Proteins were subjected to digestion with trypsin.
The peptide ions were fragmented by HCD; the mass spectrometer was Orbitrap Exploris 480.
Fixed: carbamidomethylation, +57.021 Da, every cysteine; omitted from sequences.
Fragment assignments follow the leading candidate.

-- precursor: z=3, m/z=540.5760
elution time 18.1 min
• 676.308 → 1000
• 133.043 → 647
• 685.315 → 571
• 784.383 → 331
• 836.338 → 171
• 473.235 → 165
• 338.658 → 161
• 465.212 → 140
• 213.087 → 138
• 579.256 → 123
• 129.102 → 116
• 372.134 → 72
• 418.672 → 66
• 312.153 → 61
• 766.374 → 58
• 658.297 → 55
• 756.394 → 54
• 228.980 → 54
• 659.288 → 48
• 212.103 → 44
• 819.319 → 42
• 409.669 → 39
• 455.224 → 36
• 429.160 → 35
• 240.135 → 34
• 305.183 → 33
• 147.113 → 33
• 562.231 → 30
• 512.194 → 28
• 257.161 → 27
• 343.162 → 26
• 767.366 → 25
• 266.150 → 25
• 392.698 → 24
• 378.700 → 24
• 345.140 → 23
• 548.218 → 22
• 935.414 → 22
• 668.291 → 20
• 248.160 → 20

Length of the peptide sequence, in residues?
14 residues.

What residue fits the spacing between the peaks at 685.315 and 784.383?
Gap: 99.068 | Match: valine (V) | Residue mass: 99.068

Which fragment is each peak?
676.308 [y6], 133.043 [immonium C(cam)], 685.315 [b6], 784.383 [b7], 836.338 [y7], 473.235 [b4], 338.658 [y6^2+], 465.212 [y4], 213.087 [PD internal], 579.256 [y5], 129.102 [y1-H2O], 372.134 [CPN internal], 418.672 [y7^2+], 312.153 [PDV internal], 766.374 [b7-H2O], 658.297 [y6-H2O], 756.394 [a7], 659.288 [y6-NH3], 212.103 [PN internal], 819.319 [y7-NH3], 409.669 [y7-H2O^2+], 455.224 [b4-H2O], 429.160 [SEPD internal], 240.135 [b2-NH3], 305.183 [y3], 147.113 [y1], 562.231 [y5-NH3], 257.161 [b2], 343.162 [b6^2+], 392.698 [b7^2+], 345.140 [QSE internal], 935.414 [y8], 668.291 [b6-NH3], 248.160 [y2]

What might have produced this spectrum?
KQSEPDVCPNCGTK
How sure: 99%

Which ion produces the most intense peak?
Peak m/z 676.308 -> y6: the last 6 residues (PNCGTK), charge 1+.